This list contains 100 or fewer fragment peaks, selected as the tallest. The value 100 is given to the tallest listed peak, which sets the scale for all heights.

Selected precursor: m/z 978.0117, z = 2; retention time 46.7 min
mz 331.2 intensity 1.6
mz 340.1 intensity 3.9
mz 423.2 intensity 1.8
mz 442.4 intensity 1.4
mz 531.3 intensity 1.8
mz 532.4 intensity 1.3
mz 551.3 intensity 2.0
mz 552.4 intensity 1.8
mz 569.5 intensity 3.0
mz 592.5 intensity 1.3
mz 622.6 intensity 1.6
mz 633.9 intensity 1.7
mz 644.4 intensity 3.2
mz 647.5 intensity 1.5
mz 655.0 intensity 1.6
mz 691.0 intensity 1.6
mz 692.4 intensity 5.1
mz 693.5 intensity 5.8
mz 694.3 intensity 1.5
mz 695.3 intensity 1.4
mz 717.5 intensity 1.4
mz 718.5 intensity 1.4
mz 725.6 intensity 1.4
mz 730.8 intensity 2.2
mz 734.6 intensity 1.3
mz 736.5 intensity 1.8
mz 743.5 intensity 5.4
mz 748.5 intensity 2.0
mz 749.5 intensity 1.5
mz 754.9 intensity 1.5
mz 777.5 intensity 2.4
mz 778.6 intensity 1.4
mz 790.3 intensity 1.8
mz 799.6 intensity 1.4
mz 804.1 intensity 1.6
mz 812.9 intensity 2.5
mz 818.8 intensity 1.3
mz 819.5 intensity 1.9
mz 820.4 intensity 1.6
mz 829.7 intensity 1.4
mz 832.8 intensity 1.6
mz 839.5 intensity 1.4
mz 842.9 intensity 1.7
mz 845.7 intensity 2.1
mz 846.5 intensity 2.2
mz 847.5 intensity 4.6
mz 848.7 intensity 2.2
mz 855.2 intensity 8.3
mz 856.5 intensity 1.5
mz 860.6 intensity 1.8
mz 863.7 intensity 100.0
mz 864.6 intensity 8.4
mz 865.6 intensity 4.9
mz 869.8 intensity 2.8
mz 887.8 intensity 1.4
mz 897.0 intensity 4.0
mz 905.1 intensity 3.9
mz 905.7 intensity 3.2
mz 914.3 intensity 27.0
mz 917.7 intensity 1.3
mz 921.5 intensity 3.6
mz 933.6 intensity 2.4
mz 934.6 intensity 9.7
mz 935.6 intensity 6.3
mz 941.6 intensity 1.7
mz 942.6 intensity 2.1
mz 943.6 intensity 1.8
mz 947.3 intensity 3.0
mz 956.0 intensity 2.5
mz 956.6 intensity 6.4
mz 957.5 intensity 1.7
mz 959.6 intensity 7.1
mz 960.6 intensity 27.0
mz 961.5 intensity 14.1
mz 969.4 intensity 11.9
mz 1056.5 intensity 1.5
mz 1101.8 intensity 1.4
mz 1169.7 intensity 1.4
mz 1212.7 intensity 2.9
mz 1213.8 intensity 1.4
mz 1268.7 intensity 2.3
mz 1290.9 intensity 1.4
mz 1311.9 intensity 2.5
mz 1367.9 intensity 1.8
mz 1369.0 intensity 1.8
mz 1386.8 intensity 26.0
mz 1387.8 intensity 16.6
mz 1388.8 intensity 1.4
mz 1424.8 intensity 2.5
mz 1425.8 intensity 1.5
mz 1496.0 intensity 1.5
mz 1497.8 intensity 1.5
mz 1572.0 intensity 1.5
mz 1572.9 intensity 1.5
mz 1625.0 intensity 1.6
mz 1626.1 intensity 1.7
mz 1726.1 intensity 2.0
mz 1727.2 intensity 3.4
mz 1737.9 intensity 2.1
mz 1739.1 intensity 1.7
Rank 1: KTPGGQPSTNEDVLAELAK (99%)
PTMs: none
Monoisotopic mass: 1954.0007 Da
Mass error: +4.1 ppm
Explained intensity: 47%
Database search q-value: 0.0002
Protein match: DNA polymerase I (polA, A0A1E7YJU1)
Taxon: Acidithiobacillus caldus
Precursor neutral mass: 1954.009 Da
Residues the ladder does not order: P3-Q6, P7-D12, A15-E16, A18-K19
Peak annotations: 569.5 -> b6 | 644.4 -> y6 | 743.5 -> y7 | 777.5 -> y15-H2O^2+ | 812.9 -> b16^2+ | 863.7 -> y17^2+ | 914.3 -> y18^2+ | 969.4 -> prec-H2O^2+ | 1212.7 -> b12 | 1213.8 -> b12 isotope | 1386.8 -> y13 | 1387.8 -> y13 isotope | 1424.8 -> b14 | 1425.8 -> b14 isotope | 1726.1 -> y17 | 1737.9 -> b17 | 1739.1 -> b17 isotope

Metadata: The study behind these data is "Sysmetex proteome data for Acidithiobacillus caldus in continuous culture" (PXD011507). Organism(s): Acidithiobacillus caldus. Reference proteome of the acidophilic sulfur-oxidising bacterium Acidithiobacillus caldus grown axenically in continuous culture, part of a biomining project studying planktonic and biofilm cells of single and mixed acidophile cultures on chalcopyrite. Conditions of this sample: strain: DSM 8584; genome: GCF_000175575.2; setting: axenic continuous culture, 38 °C; medium: Mackintosh basal salt medium with 5 mM potassium tetrathionate, pH 2.0. Proteolysis: trypsin. Spectra were acquired by CID fragmentation; the instrument was LTQ Orbitrap Elite. Expect fragment mass errors of up to 0.5 m/z.